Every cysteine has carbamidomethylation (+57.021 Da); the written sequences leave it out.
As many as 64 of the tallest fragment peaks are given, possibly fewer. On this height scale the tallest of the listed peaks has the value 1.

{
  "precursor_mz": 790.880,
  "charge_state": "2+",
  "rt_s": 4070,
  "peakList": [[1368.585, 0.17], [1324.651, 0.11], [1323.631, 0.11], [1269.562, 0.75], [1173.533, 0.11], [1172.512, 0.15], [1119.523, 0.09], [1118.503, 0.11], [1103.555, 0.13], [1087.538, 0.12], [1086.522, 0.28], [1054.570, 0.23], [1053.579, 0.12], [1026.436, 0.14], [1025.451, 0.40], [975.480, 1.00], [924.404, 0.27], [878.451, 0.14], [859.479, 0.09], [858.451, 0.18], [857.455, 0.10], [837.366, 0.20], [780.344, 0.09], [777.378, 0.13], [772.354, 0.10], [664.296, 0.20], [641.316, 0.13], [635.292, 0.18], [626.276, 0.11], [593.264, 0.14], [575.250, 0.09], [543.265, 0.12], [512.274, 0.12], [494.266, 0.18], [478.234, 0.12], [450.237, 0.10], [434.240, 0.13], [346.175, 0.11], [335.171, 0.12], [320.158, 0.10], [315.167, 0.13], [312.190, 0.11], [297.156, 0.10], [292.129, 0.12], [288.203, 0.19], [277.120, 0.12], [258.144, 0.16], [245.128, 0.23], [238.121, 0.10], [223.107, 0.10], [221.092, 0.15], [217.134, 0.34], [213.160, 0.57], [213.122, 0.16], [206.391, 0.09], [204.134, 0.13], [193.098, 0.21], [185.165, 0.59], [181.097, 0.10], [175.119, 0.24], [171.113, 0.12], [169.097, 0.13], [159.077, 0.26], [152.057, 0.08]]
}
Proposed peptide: SAVGYQPTLAEEMGK 90%
PTMs: none | Chemical formula: C68H109N17O24S | Monoisotopic mass: 1579.7552 Da | Share of listed intensity explained: 31% | Backbone bonds with an ion: 10 of 14 | Protein match: ATP synthase subunit beta (atpD, Q1LHL0) | Location: 270-284
Explained peaks:
159.08  b2
204.13  y2
258.14  b3
297.16  b4-H2O
312.19  int(PTL)
315.17  b4
335.17  y3
450.24  a5
478.23  b5
512.27  int(PTLAE)
543.27  y10-H2O^2
575.25  y5-H2O
593.26  y5
641.32  int(PTLAEE)
664.30  y6
777.38  y7
975.48  y9
1086.52  y10-NH3
1103.56  y10
1323.63  y12

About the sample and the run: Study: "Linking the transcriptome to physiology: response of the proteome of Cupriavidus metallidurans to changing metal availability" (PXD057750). The specimen is from Cupriavidus metallidurans CH34. Sample conditions: medium: Tris-buffered mineral salt medium with sodium gluconate. Enzyme used for proteolysis: trypsin. Run on Orbitrap Exploris 480, fragmented with HCD.